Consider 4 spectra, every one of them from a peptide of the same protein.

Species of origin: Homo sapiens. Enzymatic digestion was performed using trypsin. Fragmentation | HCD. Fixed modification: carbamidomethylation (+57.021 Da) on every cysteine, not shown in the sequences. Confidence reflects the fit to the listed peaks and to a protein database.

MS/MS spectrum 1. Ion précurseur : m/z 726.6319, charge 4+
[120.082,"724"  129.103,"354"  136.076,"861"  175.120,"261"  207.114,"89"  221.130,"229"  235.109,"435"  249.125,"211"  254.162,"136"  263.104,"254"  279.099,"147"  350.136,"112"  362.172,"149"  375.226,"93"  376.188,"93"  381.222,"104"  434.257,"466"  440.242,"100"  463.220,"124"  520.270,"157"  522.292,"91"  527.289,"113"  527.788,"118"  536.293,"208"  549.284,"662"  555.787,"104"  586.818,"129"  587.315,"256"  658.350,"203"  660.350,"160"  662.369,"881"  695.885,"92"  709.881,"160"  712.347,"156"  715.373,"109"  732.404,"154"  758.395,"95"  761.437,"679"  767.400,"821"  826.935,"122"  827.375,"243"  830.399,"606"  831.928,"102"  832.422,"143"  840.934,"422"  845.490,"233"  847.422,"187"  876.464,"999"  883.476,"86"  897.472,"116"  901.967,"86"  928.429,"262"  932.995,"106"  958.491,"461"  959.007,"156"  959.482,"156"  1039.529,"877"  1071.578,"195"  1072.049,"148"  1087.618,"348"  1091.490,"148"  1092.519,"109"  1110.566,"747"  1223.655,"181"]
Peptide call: RPWFAGDKITFVDFLAYDVLDMKR
Estimated confidence: high
Matched peaks:
120.082  F immonium
136.076  Y immonium
175.120  y1
207.114  AY-CO internal
221.130  TF-CO internal
235.109  AY internal
249.125  TF internal
254.162  b2
263.104  DF internal
279.099  YD internal
350.136  AYD internal
362.172  FVD internal
376.188  DFL internal
381.222  y6++
434.257  y3
440.242  b3
463.220  TFVD internal
520.270  y8++
527.289  b9-H2O++
527.788  b9-H2O++ M+1
536.293  b9++
549.284  y4
555.787  y9++
586.818  b10++
587.315  b4
658.350  b5
660.350  b11++
662.369  y5
709.881  b12++
715.373  b6
758.395  b13-H2O++
761.437  y6
767.400  b13++
830.399  b7
831.928  b14-H2O++
832.422  b14-NH3++
840.934  b14++
876.464  y7
897.472  b15++
932.995  b16++
958.491  b8
1039.529  y8
1071.578  b9
1072.049  b18++
1110.566  y9
1223.655  y10

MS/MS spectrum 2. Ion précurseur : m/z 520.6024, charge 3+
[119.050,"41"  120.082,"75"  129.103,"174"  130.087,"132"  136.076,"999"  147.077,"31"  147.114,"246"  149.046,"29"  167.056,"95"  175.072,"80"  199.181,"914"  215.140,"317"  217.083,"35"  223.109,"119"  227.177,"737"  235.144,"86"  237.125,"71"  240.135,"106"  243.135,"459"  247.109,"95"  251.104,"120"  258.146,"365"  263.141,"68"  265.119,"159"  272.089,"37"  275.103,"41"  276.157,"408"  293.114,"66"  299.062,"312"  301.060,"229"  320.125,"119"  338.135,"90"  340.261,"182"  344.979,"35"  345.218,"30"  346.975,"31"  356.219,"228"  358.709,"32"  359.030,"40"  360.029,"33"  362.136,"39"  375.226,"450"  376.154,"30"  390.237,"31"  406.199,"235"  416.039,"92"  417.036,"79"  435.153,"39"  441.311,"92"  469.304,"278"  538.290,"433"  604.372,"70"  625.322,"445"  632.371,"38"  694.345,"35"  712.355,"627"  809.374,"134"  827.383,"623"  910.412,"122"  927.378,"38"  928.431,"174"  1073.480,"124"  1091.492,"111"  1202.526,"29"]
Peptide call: LLLEYTDSSYVEK
Estimated confidence: high
Matched peaks:
129.103  y1-H2O
130.087  y1-NH3
136.076  Y immonium
147.077  SS-CO internal
147.114  y1
175.072  SS internal
199.181  a2
215.140  LE-CO internal
217.083  TD internal
223.109  SY-CO internal
227.177  b2
235.144  YV-CO internal
237.125  YT-CO internal
243.135  LE internal
247.109  YT-H2O internal
251.104  SY internal
258.146  y2-H2O
263.141  YV internal
265.119  YT internal
275.103  EY-H2O internal
276.157  y2
293.114  EY internal
320.125  SSY-H2O internal
338.135  SSY internal
340.261  b3
356.219  LLE internal
375.226  y3
406.199  LEY internal
441.311  a4
469.304  b4
538.290  y4
604.372  a5
625.322  y5
632.371  b5
694.345  y6-H2O
712.355  y6
809.374  y7-H2O
827.383  y7
910.412  y8-H2O
928.431  y8
1073.480  y9-H2O
1091.492  y9
1202.526  y10-H2O

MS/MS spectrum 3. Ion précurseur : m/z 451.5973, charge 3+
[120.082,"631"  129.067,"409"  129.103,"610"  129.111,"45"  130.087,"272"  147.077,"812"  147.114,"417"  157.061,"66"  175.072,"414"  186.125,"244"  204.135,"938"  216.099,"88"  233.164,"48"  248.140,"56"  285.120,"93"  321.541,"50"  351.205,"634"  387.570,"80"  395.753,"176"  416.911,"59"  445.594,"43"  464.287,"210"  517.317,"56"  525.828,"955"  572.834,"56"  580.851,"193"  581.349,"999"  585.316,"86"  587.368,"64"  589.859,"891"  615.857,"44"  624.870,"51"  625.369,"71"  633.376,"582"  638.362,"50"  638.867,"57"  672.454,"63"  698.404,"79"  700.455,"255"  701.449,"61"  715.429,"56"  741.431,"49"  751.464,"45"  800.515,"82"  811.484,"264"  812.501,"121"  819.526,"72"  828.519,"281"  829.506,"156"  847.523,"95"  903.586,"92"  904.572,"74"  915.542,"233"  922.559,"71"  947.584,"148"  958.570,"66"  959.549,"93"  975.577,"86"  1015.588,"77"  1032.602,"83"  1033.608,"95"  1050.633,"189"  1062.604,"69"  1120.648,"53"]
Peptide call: SSQFLRGLLFGK
Estimated confidence: high
Matched peaks:
120.082  F immonium
129.103  y1-H2O
130.087  y1-NH3
147.077  a2
147.114  y1
157.061  b2-H2O
175.072  b2
186.125  y2-H2O
204.135  y2
216.099  SQ internal
285.120  b3-H2O
351.205  y3
395.753  y7++
445.594  precursor-H2O+++
464.287  y4
517.317  y9-NH3++
525.828  y9++
581.349  y10-NH3++
589.859  y10++
633.376  y11++
903.586  y8

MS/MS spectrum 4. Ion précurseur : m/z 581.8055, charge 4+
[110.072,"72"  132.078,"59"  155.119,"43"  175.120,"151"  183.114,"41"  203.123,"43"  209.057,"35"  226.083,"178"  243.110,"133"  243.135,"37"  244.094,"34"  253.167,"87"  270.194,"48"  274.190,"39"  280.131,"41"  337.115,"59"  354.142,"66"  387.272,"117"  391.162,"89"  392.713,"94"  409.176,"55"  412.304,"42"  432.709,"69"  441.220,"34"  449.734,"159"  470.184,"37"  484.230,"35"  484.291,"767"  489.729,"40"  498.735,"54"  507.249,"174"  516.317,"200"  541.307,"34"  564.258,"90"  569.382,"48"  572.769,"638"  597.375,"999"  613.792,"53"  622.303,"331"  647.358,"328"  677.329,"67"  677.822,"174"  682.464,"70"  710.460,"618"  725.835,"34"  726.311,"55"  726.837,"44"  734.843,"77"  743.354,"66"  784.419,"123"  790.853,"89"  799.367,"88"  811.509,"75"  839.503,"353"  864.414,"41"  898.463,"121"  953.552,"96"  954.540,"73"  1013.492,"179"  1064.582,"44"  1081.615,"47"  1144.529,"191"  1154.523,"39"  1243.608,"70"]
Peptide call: IRVDILENQVMDNHMELVR
Estimated confidence: high
Matched peaks:
110.072  H immonium
175.120  y1
226.083  EN-H2O internal
243.110  NQ internal
243.135  LE internal
244.094  EN internal
253.167  b2-NH3
270.194  b2
274.190  y2
387.272  y3
392.713  y6++
441.220  y7-NH3++
449.734  y7++
484.291  b4
498.735  y8-NH3++
507.249  y8++
516.317  y4
541.307  b9++
564.258  y9-NH3++
569.382  a5
572.769  y9++
597.375  b5
613.792  y10-NH3++
622.303  y10++
647.358  y5
677.329  y11-H2O++
677.822  y11-NH3++
682.464  a6
710.460  b6
734.843  y12-NH3++
743.354  y12++
784.419  y6
799.367  y13-NH3++
811.509  a7
839.503  b7
864.414  y14++
898.463  y7
953.552  b8
1013.492  y8
1064.582  b9-NH3
1081.615  b9
1144.529  y9
1243.608  y10

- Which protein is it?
  Glutathione S-transferase Mu 5 (GSTM5, P46439).

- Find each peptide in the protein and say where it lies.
  LLLEYTDSSYVEK (19-31), IRVDILENQVMDNHMELVR (95-113), RPWFAGDKITFVDFLAYDVLDMKR (145-168), SSQFLRGLLFGK (200-211).

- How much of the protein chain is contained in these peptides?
  They cover 31% of the protein, 68 of its 218 residues.